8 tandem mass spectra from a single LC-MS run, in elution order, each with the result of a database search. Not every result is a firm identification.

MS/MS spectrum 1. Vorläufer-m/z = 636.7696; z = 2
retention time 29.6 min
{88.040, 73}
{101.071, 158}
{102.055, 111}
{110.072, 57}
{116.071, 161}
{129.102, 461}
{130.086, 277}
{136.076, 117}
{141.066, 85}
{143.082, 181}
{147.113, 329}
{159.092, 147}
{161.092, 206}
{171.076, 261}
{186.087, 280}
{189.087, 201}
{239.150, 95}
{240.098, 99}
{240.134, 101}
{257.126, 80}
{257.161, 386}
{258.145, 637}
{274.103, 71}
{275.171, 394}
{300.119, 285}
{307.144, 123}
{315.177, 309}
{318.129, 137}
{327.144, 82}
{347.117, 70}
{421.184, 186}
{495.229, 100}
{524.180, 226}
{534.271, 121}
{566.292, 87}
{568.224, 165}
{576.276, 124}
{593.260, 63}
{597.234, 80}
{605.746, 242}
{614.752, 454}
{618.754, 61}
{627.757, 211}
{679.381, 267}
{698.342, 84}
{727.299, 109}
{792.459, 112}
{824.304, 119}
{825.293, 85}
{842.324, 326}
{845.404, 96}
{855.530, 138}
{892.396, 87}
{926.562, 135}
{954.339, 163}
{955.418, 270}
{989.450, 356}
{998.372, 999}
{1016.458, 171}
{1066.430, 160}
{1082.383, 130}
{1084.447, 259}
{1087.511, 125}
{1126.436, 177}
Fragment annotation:
ion	m/z
y1+	147.113
y2+	275.171
y4+	576.276
y6+	842.324
y7+	955.418
y8+	1084.447
y9++	593.260
b2+	189.087
b3+	318.129
b5+	568.224
b8+	998.372
b9+	1126.436
y1-H2O+	129.102
y1-NH3+	130.086
y2-H2O+	257.161
y2-NH3+	258.145
y6-H2O+	824.304
y6-NH3+	825.293
y8-H2O+	1066.430
b2-H2O+	171.076
b3-H2O+	300.119
a2+	161.092
p-H2O++	627.757
immonium D	88.040
immonium Q	101.071
immonium E	102.055
immonium W	159.092
Likeliest peptide: STEIDEWDQK and a sodium ion in place of a proton (+21.982 Da), position not fixed by the fragments [fairly confident]
Protein match: E3 ubiquitin ligase complex SCF subunit (SMACR_01944, A0A8S8ZGP0); Position in protein: 90-99; Species: Sordaria macrospora

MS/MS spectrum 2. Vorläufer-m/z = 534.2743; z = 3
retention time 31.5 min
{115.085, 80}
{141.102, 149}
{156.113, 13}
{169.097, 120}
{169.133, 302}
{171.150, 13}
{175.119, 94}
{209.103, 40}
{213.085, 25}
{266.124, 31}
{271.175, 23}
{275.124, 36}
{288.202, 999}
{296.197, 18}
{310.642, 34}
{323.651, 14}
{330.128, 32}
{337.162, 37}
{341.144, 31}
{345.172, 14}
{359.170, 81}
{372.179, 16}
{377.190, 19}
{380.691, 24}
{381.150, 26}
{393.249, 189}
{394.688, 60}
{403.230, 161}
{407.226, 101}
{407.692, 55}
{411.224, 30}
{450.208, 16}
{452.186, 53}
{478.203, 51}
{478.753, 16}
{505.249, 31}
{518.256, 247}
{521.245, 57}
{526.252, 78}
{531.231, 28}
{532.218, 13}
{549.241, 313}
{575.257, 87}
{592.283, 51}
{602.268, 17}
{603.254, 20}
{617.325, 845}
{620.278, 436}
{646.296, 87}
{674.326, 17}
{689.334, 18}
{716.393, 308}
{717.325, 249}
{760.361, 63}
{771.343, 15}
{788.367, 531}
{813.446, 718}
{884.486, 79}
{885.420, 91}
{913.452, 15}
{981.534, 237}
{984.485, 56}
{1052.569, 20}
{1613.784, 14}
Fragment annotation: nothing assigned
Likeliest peptide: no confident match

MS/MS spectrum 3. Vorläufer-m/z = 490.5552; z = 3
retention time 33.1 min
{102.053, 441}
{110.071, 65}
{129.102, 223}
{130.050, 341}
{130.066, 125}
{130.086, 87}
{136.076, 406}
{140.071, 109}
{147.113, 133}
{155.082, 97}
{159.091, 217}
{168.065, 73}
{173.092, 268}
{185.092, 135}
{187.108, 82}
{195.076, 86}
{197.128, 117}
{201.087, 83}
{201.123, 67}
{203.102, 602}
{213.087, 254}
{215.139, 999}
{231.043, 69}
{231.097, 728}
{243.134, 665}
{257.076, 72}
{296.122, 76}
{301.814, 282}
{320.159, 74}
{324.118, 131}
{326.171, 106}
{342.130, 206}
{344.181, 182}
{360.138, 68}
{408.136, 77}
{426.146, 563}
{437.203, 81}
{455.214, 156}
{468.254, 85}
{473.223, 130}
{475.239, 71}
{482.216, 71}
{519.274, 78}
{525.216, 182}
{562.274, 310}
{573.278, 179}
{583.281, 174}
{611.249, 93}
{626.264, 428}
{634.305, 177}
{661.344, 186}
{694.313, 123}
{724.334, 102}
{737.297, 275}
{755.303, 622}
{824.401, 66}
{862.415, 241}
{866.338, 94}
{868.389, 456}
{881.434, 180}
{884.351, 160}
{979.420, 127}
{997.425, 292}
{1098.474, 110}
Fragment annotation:
ion	m/z
y1+	147.113
y4+	755.303
y5+	884.351
y6+	997.425
b2+	243.134
b3+	344.181
b4+	473.223
y1-H2O+	129.102
y1-NH3+	130.086
y4-H2O+	737.297
y5-H2O+	866.338
y6-H2O+	979.420
b3-H2O+	326.171
b4-H2O+	455.214
a2+	215.139
int. ETE-H2O	342.130
int. ETE	360.138
Likeliest peptide: IETELETVC[Glutathione]K [fairly confident]
Precursor mass error: +0.8 ppm; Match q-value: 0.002; Protein match: 14-3-3 domain-containing protein (SMACR_04577, A0A8S9A2I6); Position in protein: 69-78; Species: Sordaria macrospora

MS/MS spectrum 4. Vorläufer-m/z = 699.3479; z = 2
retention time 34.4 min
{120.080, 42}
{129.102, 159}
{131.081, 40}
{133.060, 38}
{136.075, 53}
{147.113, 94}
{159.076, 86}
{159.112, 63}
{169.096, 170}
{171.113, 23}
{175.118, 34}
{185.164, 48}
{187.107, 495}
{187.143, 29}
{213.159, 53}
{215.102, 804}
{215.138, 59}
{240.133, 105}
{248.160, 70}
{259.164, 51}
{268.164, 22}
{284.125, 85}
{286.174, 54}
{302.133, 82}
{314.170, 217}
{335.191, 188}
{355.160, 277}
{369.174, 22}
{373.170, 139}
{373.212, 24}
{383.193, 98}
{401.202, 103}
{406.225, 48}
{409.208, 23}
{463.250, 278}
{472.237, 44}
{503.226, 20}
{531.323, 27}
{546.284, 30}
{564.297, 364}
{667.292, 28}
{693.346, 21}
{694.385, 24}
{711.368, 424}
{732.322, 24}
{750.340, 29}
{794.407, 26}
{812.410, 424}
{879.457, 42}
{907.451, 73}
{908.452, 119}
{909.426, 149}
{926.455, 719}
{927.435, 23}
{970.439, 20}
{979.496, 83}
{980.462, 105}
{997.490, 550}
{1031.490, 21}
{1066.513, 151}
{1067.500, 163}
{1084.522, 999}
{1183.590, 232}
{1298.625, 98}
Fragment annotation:
ion	m/z
y1+	147.113
y2+	248.160
y3+	335.191
y4+	406.225
y5+	463.250
y6+	564.297
y7+	711.368
y8+	812.410
y9+	926.455
y10+	997.490
y11+	1084.522
y12+	1183.590
y13+	1298.625
b2+	215.102
b3+	314.170
b4+	401.202
b5+	472.237
y1-H2O+	129.102
y6-H2O+	546.284
y8-H2O+	794.407
y9-H2O+	908.452
y9-NH3+	909.426
y10-NH3+	980.462
y11-H2O+	1066.513
y11-NH3+	1067.500
b4-H2O+	383.193
a2+	187.107
a3+	286.174
int. SA-CO	131.081
int. SA	159.076
int. DVS-H2O	284.125
int. DVS	302.133
int. DVSA	373.170
immonium F	120.080
Likeliest peptide: VDVSANTFTGASTK [confident]
Precursor mass error: -1.6 ppm; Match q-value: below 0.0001; Protein match: Anaphase-promoting complex subunit 4-like WD40 domain-containing protein (SMACR_06119, A0A8S8ZWC2); Position in protein: 395-408; Species: Sordaria macrospora

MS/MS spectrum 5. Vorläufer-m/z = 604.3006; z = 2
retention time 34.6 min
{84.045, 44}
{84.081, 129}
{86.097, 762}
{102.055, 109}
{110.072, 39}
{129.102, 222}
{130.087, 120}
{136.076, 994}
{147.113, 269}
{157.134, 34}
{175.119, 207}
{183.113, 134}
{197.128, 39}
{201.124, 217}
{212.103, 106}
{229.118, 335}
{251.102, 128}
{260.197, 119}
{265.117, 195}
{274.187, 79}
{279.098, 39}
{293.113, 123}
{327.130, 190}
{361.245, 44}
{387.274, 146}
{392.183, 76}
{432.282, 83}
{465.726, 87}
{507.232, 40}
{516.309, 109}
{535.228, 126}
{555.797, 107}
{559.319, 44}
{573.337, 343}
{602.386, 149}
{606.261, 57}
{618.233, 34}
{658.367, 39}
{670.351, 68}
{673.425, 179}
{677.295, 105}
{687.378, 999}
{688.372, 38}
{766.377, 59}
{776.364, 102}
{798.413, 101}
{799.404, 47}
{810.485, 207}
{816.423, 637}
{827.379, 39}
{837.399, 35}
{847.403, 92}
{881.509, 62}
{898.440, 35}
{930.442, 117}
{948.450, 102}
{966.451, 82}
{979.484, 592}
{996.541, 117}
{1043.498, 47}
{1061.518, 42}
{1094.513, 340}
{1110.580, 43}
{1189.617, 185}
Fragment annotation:
ion	m/z
y1+	175.119
y2+	274.187
y3+	387.274
y4+	516.309
y5+	573.337
y6+	687.378
y7+	816.423
y8+	979.484
y9+	1094.513
b2+	229.118
b3+	392.183
y6-NH3+	670.351
y7-H2O+	798.413
y7-NH3+	799.404
b5-NH3+	618.233
a2+	201.124
int. DY-CO	251.102
int. YE-CO	265.117
int. DY	279.098
int. YE	293.113
immonium E-H2O	84.045
immonium L/I	86.097
immonium E	102.055
immonium Y	136.076
Likeliest peptide: LDYENGEIVR [confident]
Precursor mass error: -1.2 ppm; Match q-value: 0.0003; Protein match: V-type proton ATPase subunit H (SMACR_04272, A0A8S9A232); Position in protein: 395-404; Species: Sordaria macrospora

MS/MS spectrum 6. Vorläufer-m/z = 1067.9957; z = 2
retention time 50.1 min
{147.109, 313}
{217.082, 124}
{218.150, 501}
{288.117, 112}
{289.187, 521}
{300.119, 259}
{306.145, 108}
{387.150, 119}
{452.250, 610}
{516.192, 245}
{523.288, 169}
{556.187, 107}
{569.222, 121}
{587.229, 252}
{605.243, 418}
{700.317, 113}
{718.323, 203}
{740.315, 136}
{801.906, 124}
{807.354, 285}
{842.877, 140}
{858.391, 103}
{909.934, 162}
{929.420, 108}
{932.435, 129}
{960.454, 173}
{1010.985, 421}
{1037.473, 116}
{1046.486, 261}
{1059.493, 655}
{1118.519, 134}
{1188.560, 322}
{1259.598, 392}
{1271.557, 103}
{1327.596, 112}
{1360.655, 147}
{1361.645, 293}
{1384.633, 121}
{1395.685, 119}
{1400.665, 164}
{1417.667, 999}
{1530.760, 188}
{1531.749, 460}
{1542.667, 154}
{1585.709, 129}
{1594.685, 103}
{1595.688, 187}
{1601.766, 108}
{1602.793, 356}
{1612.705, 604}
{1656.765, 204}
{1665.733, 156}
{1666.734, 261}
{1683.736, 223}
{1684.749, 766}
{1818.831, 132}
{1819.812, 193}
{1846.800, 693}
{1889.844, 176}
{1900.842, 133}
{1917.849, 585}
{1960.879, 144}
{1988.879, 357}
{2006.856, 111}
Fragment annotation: nothing assigned
Likeliest peptide: not identified

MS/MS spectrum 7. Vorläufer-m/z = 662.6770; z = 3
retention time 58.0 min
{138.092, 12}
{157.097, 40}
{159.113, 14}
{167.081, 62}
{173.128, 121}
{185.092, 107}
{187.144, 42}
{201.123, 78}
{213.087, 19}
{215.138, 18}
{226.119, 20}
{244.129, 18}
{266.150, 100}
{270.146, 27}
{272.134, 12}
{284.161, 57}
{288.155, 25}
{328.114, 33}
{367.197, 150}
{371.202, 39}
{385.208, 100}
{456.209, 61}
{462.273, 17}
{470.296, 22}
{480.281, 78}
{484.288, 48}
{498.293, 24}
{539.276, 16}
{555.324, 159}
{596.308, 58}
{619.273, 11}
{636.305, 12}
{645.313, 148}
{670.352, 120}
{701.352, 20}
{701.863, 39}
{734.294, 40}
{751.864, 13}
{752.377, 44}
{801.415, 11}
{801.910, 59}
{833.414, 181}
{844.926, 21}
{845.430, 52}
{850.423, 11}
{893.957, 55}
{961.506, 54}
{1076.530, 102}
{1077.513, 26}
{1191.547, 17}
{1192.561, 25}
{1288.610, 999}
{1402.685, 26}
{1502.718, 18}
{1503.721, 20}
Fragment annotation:
ion	m/z
y2+	272.134
y3+	371.202
y4+	484.288
y5+	555.324
y6+	670.352
y7+	833.414
y8+	961.506
y9+	1076.530
y10+	1191.547
y11+	1288.610
y12++	701.352
y14++	801.415
y15++	844.926
b2+	201.123
b4+	385.208
b14+	1502.718
b14++	751.864
y11-NH3++	636.305
b4-H2O+	367.197
a2+	173.128
int. PS-CO	157.097
int. PS-H2O	167.081
int. PS	185.092
int. TI-CO	187.144
int. PD	213.087
int. TI	215.138
int. DK	244.129
int. PSV-H2O	266.150
int. SVT-H2O	270.146
int. PSV	284.161
int. SVT	288.155
int. PDD	328.114
int. PDDK	456.209
int. PSVTI	498.293
int. PDDKY	619.273
int. PDDKYD	734.294
b14+ iso1	1503.721
Likeliest peptide: VTPSVTIPDDKYDALVN[Ammonia-loss]R [leaning]

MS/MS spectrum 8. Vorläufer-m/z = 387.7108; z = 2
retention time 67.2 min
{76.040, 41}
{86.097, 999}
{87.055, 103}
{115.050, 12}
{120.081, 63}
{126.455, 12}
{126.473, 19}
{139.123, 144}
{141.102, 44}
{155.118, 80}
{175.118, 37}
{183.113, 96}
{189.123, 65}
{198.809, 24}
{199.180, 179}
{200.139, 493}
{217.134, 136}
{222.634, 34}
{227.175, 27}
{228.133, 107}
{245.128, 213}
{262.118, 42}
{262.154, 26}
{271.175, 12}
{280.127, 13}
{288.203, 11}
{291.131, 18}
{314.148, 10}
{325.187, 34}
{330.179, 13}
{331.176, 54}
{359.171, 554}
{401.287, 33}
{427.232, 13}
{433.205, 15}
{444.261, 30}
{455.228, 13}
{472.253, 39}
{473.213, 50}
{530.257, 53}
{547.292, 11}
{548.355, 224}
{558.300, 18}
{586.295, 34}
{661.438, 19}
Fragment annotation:
ion	m/z
y1+	76.040
y2+	189.123
y5+	547.292
b2+	228.133
b3+	325.187
b4+	472.253
b5+	586.295
y4-NH3+	433.205
y5-NH3+	530.257
b4-NH3+	455.228
a1+	87.055
a2+	200.139
a4+	444.261
a5+	558.300
int. PF-CO	217.134
int. PF	245.128
int. FN	262.118
int. PFN	359.171
immonium L/I	86.097
immonium F	120.081
Likeliest peptide: NIPFNLG [tentative]

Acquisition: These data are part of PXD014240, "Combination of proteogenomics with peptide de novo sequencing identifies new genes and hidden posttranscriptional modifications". Sample source (organism): Sordaria macrospora. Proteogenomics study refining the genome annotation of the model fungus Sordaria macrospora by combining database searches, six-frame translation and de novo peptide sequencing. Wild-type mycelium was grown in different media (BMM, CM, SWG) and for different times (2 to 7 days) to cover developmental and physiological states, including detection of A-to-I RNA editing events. The peptides result from digestion with trypsin.